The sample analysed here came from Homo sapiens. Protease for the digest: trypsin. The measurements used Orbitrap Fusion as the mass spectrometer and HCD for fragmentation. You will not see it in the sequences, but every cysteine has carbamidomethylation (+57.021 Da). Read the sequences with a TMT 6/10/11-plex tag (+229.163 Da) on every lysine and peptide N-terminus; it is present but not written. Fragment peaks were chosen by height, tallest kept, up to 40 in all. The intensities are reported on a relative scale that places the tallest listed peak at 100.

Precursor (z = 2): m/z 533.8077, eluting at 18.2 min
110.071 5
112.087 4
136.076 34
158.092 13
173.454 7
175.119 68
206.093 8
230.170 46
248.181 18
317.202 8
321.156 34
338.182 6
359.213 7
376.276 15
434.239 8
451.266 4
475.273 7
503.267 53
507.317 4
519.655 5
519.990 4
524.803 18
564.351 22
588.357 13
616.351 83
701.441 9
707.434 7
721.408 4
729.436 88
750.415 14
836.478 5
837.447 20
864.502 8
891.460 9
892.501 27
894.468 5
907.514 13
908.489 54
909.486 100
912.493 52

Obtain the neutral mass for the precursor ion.
With 1.00728 as the proton mass, (m/z − 1.00728) × 2 = 1065.601 Da.

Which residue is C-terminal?
Arginine, i.e. R.

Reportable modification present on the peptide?
None.

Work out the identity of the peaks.
immonium R-NH3 112.087; immonium Y 136.076; y1-NH3 158.092; y1 175.119; cleaved tag 230.170; b1 317.202; y2-NH3 321.156; y2 338.182; y3-NH3 434.239; y3 451.266; a3 475.273; b3 503.267; prec-H2O++ 524.803; y4 564.351; a4 588.357; b4 616.351; a5 701.441; b5 729.436; y6 750.415; a6 864.502; b6 892.501

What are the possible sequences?
- SGEILYR [0.99]

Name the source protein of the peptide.
1,4-alpha-glucan-branching enzyme (GBE1, Q04446), residues 150 to 156.

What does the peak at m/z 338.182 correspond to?
The peak at m/z 338.182 belongs to y2, i.e. the last 2 residues (YR), charge 1+.

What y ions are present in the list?
y1, y2, y3, y4 and y6.

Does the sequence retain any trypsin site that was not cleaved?
Zero missed sites.